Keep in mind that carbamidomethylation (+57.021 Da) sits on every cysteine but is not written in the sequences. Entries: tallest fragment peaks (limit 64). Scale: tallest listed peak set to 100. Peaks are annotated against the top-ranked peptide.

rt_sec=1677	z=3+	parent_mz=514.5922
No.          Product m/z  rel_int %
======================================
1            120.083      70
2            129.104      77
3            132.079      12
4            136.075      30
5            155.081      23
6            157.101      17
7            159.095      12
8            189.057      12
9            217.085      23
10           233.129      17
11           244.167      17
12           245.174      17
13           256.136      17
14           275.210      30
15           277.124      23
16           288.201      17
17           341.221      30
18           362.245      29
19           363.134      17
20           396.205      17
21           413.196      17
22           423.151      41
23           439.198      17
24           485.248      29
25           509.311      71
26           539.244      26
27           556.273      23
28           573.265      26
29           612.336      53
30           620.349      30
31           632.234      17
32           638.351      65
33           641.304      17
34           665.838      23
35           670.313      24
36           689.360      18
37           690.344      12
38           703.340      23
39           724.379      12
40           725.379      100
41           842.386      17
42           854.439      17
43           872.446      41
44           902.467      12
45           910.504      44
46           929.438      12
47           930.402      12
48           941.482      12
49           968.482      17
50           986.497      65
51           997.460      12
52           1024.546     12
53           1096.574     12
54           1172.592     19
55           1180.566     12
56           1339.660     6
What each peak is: 275.21 -> y2 +KK, 362.25 -> y3 +S, 509.31 -> y4 +F, 638.35 -> y5 +E, 725.38 -> y6 +S, 872.45 -> y7 +F, 986.50 -> y8 +N, 1172.59 -> y10 +SV, 665.84 -> y12(2+) +GT, 556.27 -> b6, 670.31 -> b7 +N, 129.10 -> y1-H2O, 620.35 -> y5-H2O, 854.44 -> y7-H2O, 968.48 -> y8-H2O, 439.20 -> b5-H2O, 539.24 -> b6-NH3, 155.08 -> internal PG, 120.08 -> Imm-F
Matches: {"NPGTSVNFSEFSKK": 0.99}
Modified residues: none | Error: +1.7 ppm | Bonds covered: 9 of 13 | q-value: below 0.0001

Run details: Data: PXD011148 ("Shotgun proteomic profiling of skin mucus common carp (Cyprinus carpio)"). The sample was prepared from Cyprinus carpio. The peptides result from digestion with trypsin. The spectra were recorded on TripleTOF 5600.